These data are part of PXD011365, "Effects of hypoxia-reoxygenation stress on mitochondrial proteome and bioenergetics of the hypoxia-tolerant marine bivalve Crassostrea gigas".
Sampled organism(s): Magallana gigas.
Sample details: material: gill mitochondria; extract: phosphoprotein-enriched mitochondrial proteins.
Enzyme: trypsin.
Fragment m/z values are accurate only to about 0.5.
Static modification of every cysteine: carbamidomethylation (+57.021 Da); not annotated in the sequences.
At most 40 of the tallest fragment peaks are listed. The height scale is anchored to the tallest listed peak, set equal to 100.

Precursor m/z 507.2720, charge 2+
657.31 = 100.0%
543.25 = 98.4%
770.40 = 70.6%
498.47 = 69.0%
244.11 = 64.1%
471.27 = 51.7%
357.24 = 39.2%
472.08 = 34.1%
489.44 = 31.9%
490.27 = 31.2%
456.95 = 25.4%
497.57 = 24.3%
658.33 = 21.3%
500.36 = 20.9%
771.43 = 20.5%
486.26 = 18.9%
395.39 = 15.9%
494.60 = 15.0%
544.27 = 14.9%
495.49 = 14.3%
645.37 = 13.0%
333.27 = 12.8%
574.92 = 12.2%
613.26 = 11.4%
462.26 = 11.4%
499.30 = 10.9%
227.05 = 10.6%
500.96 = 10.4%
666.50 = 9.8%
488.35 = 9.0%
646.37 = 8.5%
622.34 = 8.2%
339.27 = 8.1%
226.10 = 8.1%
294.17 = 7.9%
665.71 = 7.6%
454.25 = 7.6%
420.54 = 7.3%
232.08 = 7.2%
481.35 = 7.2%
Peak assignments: 232.08 y_2; 333.27 y_3; 543.25 y_5; 657.31 y_6; 770.40 y_7; 244.11 b_2; 357.24 b_3; 471.27 b_4; 226.10 b_2-18; 227.05 b_2-17; 339.27 b_3-18; 454.25 b_4-17; 498.47 p-18^2+; 544.27 y_5 isotope; 658.33 y_6 isotope; 771.43 y_7 isotope
Rank 1: DQINPITGR 99%
Mods: none
Molecular formula: C42H72N14O15
Calculated mass: 1012.5302 Da
Precursor error: -0.7 ppm
Explained intensity: 62%
Cleavages seen: 5 of 8
Observed mass: 1012.529 Da
Stretches of unproven order: D1-Q2, P5-I6, G8-R9